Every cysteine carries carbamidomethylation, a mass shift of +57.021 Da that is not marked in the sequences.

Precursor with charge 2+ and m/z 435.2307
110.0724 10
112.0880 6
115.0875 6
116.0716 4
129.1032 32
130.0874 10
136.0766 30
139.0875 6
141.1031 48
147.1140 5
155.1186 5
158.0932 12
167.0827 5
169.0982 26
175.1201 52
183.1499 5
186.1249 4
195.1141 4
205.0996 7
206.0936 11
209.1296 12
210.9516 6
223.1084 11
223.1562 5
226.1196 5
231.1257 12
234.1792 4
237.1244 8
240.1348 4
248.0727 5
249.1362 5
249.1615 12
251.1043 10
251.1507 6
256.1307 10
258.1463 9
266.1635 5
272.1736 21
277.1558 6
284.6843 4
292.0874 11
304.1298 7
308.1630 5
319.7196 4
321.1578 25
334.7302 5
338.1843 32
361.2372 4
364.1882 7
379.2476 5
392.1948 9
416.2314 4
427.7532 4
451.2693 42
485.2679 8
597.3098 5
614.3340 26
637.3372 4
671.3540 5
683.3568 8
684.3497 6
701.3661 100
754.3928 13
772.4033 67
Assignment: PASYLYR, 99%
PTMs: none
Theoretical neutral mass: 868.4443 Da
From protein: Raftlin-2 (RFTN2, Q52LD8)
Protein positions: 93-99
Protein's organism: Homo sapiens
Assignments: {"Imm-R-NH3": 112.0880, "Imm-Y": 136.0766, "a2": 141.1031, "y1-NH3": 158.0932, "b2": 169.0982, "y1": 175.1201, "int. SY-CO": 223.1084, "int. YL-CO": 249.1615, "int. SY": 251.1043, "b3": 256.1307, "int. YL": 277.1558, "y2-NH3": 321.1578, "y2": 338.1843, "int. SYL": 364.1882, "y3": 451.2693, "y4-NH3": 597.3098, "y4": 614.3340, "y5-H2O": 683.3568, "y5": 701.3661, "y6-H2O": 754.3928, "y6": 772.4033}

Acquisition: This sample is of Homo sapiens origin. Ions fragmented via HCD.